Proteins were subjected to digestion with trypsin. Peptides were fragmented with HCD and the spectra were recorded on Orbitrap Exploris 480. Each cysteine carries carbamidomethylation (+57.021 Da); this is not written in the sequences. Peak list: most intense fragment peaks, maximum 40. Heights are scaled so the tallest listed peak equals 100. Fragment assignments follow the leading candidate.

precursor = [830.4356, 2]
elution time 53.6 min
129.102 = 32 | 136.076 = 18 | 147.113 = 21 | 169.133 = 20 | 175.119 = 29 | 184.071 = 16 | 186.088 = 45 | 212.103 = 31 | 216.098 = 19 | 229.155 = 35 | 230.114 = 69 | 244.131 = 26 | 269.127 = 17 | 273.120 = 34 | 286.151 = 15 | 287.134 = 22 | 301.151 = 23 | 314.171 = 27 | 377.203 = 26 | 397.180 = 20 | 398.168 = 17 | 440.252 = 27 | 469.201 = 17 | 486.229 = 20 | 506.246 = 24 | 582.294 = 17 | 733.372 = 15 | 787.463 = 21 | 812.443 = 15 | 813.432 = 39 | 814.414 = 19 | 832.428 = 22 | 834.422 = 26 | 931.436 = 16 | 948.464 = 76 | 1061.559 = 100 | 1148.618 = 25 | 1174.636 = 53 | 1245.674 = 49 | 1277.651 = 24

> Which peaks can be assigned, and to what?
129.102 = y1-18; 147.113 = y1; 186.088 = b2; 212.103 = TQ-18 internal; 216.098 = NT internal; 230.114 = TQ internal; 269.127 = b3-18; 287.134 = b3; 301.151 = TQA internal; 377.203 = y3; 397.180 = b4-18; 398.168 = b4-17; 469.201 = b5-17; 486.229 = b5; 506.246 = y4; 582.294 = b6-17; 733.372 = y6; 834.422 = y7; 931.436 = y8-17; 948.464 = y8; 1061.559 = y9; 1174.636 = y10; 1245.674 = y11

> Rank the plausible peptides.
- ANTQALINTNLETEK 99%